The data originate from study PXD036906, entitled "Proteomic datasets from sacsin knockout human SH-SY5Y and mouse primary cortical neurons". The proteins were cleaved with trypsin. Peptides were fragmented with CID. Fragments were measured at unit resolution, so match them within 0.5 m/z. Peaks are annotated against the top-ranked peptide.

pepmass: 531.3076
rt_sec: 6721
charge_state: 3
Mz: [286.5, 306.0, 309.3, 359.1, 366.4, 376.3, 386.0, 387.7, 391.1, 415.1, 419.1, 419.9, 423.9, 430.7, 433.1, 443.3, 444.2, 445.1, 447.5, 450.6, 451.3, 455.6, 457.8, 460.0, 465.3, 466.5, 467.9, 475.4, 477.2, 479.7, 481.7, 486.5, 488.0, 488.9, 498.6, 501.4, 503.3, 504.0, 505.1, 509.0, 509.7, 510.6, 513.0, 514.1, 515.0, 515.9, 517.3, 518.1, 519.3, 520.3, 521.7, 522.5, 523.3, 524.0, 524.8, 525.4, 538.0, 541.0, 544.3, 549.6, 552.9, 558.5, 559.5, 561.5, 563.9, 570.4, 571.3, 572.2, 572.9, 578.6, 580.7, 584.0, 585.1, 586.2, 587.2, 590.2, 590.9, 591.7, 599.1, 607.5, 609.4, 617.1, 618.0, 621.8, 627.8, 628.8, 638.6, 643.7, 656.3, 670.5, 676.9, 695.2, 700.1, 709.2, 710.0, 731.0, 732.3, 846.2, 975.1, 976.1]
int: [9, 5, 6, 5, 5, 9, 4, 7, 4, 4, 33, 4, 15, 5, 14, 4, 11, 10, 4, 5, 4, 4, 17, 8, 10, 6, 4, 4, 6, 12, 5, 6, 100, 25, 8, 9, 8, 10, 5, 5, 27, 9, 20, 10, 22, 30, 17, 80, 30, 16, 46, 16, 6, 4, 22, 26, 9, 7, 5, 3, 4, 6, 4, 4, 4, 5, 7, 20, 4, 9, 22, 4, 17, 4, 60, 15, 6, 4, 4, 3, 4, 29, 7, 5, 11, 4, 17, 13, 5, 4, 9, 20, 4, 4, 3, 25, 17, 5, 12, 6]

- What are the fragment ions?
  - y2 +MR, 306.0
- y3 +I, 419.1
- y4 +V, 518.1
- y7²⁺ +NEV, 430.7
- y8²⁺ +F, 504.0
- b1 +[TMT6plex]-E, 359.1
- b4 +LLF, 732.3
- b5²⁺ +N, 423.9
- b6²⁺ +E, 488.0
- b7²⁺ +V, 538.0
- b8²⁺ +V, 587.2
- b9²⁺ +I, 643.7
- a2, 444.2
- y10²⁺ or y5, 617.1
- p-H2O³⁺, 525.4
- y3+i, 419.9
- y4+i, 519.3

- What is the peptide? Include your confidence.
  [TMT6plex]-ELLFNEVVIMR
Confidence: 99%

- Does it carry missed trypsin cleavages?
  Count: 0.

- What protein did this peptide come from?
  Serine/threonine-protein kinase PAK 6 (Pak6, Q3ULB5), residues 448 to 458 (not unique: other genes encoding it, 2).